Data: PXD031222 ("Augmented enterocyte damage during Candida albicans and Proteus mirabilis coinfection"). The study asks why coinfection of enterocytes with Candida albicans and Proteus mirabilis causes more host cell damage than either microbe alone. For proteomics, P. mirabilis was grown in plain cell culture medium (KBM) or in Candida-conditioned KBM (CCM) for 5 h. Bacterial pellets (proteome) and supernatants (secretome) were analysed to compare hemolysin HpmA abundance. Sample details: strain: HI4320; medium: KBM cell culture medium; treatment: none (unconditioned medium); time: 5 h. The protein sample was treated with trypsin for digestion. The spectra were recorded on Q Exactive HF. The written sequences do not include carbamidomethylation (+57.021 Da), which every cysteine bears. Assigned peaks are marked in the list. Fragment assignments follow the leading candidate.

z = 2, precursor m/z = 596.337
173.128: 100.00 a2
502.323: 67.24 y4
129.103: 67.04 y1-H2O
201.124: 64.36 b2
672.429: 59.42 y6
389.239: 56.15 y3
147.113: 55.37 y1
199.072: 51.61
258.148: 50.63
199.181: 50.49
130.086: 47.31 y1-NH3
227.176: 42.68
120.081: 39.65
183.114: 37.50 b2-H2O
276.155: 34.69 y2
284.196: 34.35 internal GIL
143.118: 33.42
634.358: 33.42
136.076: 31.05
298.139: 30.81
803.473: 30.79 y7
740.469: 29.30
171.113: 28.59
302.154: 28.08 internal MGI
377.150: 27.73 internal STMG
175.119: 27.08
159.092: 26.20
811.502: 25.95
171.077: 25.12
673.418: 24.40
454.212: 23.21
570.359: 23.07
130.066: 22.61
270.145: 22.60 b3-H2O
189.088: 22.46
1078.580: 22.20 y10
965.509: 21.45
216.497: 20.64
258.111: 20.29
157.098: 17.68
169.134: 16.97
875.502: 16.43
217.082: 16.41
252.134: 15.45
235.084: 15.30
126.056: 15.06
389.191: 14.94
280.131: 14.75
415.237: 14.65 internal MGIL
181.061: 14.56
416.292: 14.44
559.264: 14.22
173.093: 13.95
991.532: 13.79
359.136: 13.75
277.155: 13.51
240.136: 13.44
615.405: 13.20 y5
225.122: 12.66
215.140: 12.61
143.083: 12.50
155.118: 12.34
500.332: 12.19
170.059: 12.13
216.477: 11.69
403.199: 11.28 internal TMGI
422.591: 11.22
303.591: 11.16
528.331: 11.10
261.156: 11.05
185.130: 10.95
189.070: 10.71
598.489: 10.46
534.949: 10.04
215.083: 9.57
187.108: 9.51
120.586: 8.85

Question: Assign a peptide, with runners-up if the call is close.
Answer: ISSTMGILLEK - firm